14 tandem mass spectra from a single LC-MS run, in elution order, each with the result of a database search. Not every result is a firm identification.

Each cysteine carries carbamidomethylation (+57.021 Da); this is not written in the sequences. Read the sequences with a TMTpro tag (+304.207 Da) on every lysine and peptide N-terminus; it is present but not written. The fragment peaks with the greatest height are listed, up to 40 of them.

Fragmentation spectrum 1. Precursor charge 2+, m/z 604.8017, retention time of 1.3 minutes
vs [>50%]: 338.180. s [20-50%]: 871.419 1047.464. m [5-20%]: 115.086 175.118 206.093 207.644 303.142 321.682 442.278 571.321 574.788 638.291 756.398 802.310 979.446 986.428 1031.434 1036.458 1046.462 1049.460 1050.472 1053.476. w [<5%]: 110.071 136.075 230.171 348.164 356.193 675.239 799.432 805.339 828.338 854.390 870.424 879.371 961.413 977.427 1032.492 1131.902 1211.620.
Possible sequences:
* HEANDYR | 0.98
Elemental formula: C45[13C]7H78N14[15N]2O17; Share of listed intensity explained: 48%
Ions assigned: Imm-H 110.071, Imm-Y 136.075, y1 175.118, y2 338.180, b1 442.278, b2 571.321, y5 638.291, b4 756.398, b5-NH3 854.390, b5 871.419

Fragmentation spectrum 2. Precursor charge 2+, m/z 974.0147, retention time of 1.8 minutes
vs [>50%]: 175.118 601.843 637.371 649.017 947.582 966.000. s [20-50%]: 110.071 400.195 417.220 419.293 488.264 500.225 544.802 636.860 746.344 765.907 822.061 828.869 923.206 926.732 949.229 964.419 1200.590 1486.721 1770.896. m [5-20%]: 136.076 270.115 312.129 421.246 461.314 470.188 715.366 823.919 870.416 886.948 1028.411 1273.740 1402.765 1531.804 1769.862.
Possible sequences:
* RQQEELLAEENQR | 0.99
Elemental formula: C74[13C]7H136N24[15N]2O29; Share of listed intensity explained: 24%
Ions assigned: y1 175.118, y3-NH3 400.195, y3 417.220, b1 461.314, b6++ 544.802, b8++ 636.860, y6 746.344, b10++ 765.907, b12++ 886.948, y12 1486.721

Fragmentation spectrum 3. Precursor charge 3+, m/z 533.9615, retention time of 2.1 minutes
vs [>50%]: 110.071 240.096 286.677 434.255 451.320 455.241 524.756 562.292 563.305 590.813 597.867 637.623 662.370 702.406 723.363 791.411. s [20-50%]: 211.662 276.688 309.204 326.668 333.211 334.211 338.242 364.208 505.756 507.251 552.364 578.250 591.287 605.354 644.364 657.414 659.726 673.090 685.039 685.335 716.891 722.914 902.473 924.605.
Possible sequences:
* EEVEQETK | 0.99
Elemental formula: C56[13C]14H116N12[15N]4O25; Share of listed intensity explained: 26%
Ions assigned: y2++ 276.688, b1 434.255, y1 451.320, y2 552.364, b2 563.305, b3-H2O 644.364, b3 662.370, b4 791.411

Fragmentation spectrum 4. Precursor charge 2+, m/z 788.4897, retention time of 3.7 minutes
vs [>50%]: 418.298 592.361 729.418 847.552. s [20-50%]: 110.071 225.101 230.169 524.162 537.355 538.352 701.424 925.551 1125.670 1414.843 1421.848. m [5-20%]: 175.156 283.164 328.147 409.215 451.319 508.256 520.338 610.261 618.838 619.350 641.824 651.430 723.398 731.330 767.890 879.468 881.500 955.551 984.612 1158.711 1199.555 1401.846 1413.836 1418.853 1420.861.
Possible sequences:
* LSSHPVLSK | 0.99
Elemental formula: C59[13C]14H124N14[15N]4O19; Share of listed intensity explained: 51%
Ions assigned: Imm-H 110.071, b1 418.298, y1 451.319, y2-H2O 520.338, y2 538.352, b3 592.361, y3 651.430, a4 701.424, b4 729.418, y5 847.552, b6 925.551, y6 984.612, b8 1125.670

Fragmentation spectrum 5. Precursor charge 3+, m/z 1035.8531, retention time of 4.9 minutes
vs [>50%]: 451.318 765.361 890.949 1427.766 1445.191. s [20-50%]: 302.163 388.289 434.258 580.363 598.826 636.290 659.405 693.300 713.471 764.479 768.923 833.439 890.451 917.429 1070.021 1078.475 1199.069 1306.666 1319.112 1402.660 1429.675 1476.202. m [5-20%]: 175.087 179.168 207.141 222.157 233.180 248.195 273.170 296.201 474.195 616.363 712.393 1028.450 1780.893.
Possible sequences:
* ESEDKPEIEDVGSDEEEEK | 0.99
Elemental formula: C112[13C]21H212N24[15N]6O53; Share of listed intensity explained: 45%
Ions assigned: b1 434.258, y1 451.318, y2 580.363, int(KPE) 659.405, b7++ 712.393, b4 765.361, b8++ 768.923, b9++ 833.439, b10++ 890.949, b14++ 1070.021, b16++ 1199.069, b18-H2O++ 1319.112, b10 1780.893

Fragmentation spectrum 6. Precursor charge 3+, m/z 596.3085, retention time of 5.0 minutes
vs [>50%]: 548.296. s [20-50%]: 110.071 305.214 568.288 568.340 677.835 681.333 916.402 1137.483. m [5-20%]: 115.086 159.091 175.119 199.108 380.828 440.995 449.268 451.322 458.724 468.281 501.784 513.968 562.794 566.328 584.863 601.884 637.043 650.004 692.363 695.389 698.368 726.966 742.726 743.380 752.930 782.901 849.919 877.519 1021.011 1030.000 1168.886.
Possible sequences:
* ENPLLPEEEEQR | 0.90
Elemental formula: C70[13C]7H124N18[15N]2O28; Share of listed intensity explained: 22%
Ions assigned: y1 175.119, whole tag 305.214, b2 548.296, y7 916.402

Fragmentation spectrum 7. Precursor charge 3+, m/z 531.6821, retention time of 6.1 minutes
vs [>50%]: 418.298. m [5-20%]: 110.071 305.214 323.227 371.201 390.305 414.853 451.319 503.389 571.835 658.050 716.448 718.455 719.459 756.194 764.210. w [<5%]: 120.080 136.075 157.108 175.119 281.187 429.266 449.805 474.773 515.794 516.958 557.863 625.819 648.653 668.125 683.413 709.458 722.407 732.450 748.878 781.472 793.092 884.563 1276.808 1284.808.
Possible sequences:
* IRDVLIQK | 0.35
Ions assigned: whole tag 305.214, int(RDV) 371.201, a1 390.305, b1 418.298, y1 451.319, b5-NH3 884.563

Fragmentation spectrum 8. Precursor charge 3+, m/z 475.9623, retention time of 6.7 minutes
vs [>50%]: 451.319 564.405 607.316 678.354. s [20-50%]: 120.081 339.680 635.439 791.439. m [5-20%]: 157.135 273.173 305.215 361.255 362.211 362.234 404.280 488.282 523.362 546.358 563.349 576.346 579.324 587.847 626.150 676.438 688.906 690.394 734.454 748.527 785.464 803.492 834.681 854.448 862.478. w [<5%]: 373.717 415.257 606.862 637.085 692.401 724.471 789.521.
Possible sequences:
* GNMALAIK | 0.99
Elemental formula: C51[13C]14H114N12[15N]4O16S; Share of listed intensity explained: 63%
Ions assigned: whole tag 305.215, b1 362.234, y1 451.319, y2 564.405, a3 579.324, b3 607.316, y3 635.439, b4 678.354, y4 748.527, b5 791.439, b6 862.478

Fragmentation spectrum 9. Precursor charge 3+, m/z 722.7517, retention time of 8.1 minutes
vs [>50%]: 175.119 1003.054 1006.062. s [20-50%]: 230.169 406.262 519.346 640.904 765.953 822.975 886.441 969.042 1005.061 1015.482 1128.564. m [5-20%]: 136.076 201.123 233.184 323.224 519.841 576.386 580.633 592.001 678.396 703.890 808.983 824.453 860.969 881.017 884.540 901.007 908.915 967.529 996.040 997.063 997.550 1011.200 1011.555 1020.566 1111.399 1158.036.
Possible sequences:
* TISKLEYSNFSIR | 0.99
Elemental formula: C86[13C]14H162N20[15N]4O28; Share of listed intensity explained: 38%
Ions assigned: Imm-Y 136.076, y1 175.119, b1 406.262, b2 519.346, b4++ 519.841, b5++ 576.386, b6++ 640.904, b8++ 765.953, b9++ 822.975, y11++ 824.453, y7 886.441, y8 1015.482, y9 1128.564

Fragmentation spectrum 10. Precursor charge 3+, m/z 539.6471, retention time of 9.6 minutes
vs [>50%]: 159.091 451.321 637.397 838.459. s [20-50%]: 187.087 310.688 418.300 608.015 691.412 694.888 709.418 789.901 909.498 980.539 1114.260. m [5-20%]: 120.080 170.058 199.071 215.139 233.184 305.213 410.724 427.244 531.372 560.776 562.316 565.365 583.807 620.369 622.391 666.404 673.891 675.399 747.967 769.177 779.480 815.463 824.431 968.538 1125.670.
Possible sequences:
* IFGSEAAWK | 0.99
Elemental formula: C64[13C]14H119N13[15N]4O19; Share of listed intensity explained: 61%
Ions assigned: Imm-F 120.080, Imm-W 159.091, whole tag 305.213, y2-NH3++ 310.688, b1 418.300, y1 451.321, b2 565.365, y2-NH3 620.369, b3 622.391, y2 637.397, b4-H2O 691.412, b4 709.418, y4 779.480, b5 838.459, b6 909.498, b7 980.539

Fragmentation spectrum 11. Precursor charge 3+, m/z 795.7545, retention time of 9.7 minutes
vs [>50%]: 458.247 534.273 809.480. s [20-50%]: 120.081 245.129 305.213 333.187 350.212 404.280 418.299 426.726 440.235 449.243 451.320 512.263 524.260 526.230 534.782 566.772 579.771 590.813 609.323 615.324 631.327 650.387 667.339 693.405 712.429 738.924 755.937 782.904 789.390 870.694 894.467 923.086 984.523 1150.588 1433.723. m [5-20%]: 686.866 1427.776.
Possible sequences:
* LDGHTSCTLWTPFNK | 0.90
Elemental formula: C95[13C]14H167N23[15N]4O30S; Share of listed intensity explained: 28%
Ions assigned: Imm-F 120.081, whole tag 305.213, b1 418.299, b6-H2O++ 449.243, y1 451.320, b6++ 458.247, y3 712.429, y4 809.480

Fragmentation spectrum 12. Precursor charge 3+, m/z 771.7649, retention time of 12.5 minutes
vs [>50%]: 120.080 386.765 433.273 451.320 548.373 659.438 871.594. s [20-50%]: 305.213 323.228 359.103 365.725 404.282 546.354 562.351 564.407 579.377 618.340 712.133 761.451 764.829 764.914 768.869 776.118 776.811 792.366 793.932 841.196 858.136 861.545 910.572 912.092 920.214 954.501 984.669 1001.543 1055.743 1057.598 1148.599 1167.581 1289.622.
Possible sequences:
* QLILVLCSEENMQK | 0.99
Elemental formula: C88[13C]14H175N21[15N]4O30S2; Share of listed intensity explained: 32%
Ions assigned: whole tag 305.213, b1 433.273, y1 451.320, b2 546.354, y2-NH3 562.351, y2 579.377, b3 659.438, b5 871.594, b6 984.669

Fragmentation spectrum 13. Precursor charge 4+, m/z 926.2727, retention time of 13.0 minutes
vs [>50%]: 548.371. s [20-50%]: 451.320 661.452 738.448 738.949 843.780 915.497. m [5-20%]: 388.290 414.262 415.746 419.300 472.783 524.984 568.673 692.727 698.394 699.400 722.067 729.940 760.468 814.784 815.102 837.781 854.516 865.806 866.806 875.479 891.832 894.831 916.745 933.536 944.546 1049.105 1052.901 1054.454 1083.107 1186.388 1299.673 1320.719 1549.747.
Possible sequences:
* IQFHNVKPEYLDAYNSLTEAVLPK | 0.90
Elemental formula: C153[13C]21H272N34[15N]6O47; Share of listed intensity explained: 45%
Ions assigned: b4++ 415.746, y1 451.320, b8+++ 524.984, y2 548.371, y3 661.452, b12+++ 698.394, b13+++ 722.067, b7-NH3++ 729.940, b7++ 738.448, b7++ M+1 738.949, b5 944.546, y22+++ 1052.901

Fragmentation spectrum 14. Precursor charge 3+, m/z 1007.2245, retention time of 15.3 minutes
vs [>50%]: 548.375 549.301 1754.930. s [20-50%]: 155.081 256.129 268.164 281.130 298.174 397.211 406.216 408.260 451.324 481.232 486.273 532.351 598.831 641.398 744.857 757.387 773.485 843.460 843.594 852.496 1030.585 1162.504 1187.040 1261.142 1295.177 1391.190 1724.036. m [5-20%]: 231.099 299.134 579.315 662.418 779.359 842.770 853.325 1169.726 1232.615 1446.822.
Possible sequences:
* NQLIEQFPGIEPWLNQIM[Oxidation]PK | 0.90
Elemental formula: C127[13C]14H221N29[15N]4O37S; Share of listed intensity explained: 18%
Ions assigned: y1 451.324, y2 548.375, b4 773.485, b6 1030.585, y9 1446.822

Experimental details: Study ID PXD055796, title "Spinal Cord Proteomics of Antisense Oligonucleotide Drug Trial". Sample: Homo sapiens. Proteins were subjected to digestion with trypsin. Recorded with HCD fragmentation (instrument: Orbitrap Astral).